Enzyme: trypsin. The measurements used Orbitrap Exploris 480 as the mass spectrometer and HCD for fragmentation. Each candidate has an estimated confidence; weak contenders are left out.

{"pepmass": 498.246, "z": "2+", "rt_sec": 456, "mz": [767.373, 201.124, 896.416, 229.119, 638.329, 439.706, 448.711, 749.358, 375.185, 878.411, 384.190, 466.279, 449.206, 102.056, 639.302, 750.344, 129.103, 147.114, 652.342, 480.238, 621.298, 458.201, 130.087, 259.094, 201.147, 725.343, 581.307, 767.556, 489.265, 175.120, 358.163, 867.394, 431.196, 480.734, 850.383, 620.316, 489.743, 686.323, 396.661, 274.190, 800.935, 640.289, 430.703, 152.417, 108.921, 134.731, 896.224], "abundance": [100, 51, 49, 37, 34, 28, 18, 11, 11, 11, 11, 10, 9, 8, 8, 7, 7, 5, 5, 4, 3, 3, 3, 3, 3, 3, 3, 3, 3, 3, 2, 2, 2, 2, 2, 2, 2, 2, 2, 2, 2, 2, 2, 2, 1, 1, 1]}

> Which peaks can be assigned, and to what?
imm. E	102.056
y1-H2O	129.103
y1-NH3	130.087
y1	147.114
a2	201.124
b2	229.119
int. EE	259.094
b3	358.163
y6-H2O 2+	375.185
y6 2+	384.190
y7-H2O 2+	439.706
y7 2+	448.711
int. EGDR	458.201
y3	466.279
y4	581.307
y5-H2O	620.316
y5-NH3	621.298
y5	638.329
y6-H2O	749.358
y6-NH3	750.344
y6	767.373
y7-H2O	878.411
y7	896.416

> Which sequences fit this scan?
VEEGDRYK (0.99)

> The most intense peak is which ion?
The peak at m/z 767.373 is y6: the last 6 residues (EGDRYK), charge 1+.

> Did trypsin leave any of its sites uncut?
1 left uncut: after R6.